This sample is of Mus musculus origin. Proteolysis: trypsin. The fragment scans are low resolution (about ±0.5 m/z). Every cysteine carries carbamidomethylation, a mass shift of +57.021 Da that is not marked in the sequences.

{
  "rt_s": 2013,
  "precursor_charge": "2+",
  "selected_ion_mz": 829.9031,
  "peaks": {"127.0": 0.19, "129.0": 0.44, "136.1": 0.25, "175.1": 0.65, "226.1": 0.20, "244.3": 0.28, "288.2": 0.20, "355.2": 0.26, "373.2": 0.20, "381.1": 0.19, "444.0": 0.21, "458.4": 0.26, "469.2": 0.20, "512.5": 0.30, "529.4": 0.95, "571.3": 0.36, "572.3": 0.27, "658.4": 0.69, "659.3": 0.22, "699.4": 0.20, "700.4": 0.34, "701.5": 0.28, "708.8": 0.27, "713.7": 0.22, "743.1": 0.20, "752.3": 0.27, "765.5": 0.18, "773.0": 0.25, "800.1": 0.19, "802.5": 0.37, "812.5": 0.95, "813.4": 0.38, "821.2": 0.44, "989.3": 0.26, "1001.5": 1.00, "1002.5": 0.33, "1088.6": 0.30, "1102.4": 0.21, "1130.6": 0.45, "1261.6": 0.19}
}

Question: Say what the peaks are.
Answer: 1001.5 = b9; 529.4 = y5; 658.4 = y6; 175.1 = y1; 1130.6 = b10; 821.2 = prec-H2O 2+; 571.3 = b5; 1002.5 = b9 iso1; 1088.6 = y10; 708.8 = y13 2+; 659.3 = y6 iso1; 444.0 = b8 2+; 743.1 = b14 2+; 226.1 = b2-NH3; 381.1 = b3-H2O

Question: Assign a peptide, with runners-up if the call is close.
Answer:
1) LERGDVSEDEPSLGR (99%)

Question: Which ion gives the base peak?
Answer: The annotation at m/z 1001.5 is b9, which stands for the first 9 residues (LERGDVSED), charge 1+.

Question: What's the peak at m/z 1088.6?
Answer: The ion y10 accounts for m/z 1088.6: the last 10 residues (VSEDEPSLGR), charge 1+.